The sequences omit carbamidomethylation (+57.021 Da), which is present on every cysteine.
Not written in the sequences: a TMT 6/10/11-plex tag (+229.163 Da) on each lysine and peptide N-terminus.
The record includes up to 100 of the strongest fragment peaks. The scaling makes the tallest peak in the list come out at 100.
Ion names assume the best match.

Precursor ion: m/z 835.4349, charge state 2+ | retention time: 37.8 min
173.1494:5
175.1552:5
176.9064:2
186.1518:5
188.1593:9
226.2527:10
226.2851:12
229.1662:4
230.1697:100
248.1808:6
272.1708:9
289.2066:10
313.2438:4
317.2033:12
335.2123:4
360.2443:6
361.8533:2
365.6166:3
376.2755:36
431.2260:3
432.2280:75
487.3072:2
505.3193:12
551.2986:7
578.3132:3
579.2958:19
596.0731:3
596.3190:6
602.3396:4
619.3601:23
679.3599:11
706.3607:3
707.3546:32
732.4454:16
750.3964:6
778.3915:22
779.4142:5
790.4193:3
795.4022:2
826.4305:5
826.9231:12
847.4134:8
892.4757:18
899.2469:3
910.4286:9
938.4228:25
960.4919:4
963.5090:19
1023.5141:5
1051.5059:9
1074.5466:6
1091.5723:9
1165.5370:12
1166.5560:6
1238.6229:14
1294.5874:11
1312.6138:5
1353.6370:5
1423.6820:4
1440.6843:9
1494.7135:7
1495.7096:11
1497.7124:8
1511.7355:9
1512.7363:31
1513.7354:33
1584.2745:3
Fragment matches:
y(1): 376.2755
y(2): 505.3193
y(3): 619.3601
y(4): 732.4454
y(5): 892.4757
y(6): 963.5090
y(7): 1091.5723
b(1): 317.2033
b(2): 432.2280
b(3): 579.2958
b(4): 707.3546
b(5): 778.3915
b(6): 938.4228
b(7): 1051.5059
b(8): 1165.5370
b(9): 1294.5874
y(2)-H2O: 487.3072
y(3)-NH3: 602.3396
y(7)-NH3: 1074.5466
a(1): 289.2066
a(3): 551.2986
a(4): 679.3599
a(5): 750.3964
a(6): 910.4286
a(7): 1023.5141
precursor-H2O 2+: 826.4305
precursor-NH3 2+: 826.9231
intact tag: 230.1697
Proposed peptide: SDFQACLNEK - very high, 99%
Calculated mass: 1668.8547 Da
Precursor mass error: +0.3 ppm
Intensity explained: 66%
Backbone bonds with an ion: 9 of 9
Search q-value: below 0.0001
Protein match: Iron-responsive element-binding protein 2 (IREB2, P48200)
Residues: 462-471
Species: Homo sapiens
Measured neutral mass: 1668.855 Da

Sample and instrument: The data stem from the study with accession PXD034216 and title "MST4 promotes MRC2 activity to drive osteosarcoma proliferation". The sample originates from Homo sapiens. Experimental condition: strain: SaOS-2; material: osteosarcoma cells; tmt mix: MST4 overexpression and empty vector control, three replicates each. The proteins underwent trypsin digestion. The measurements used Orbitrap Fusion as the mass spectrometer and HCD for fragmentation.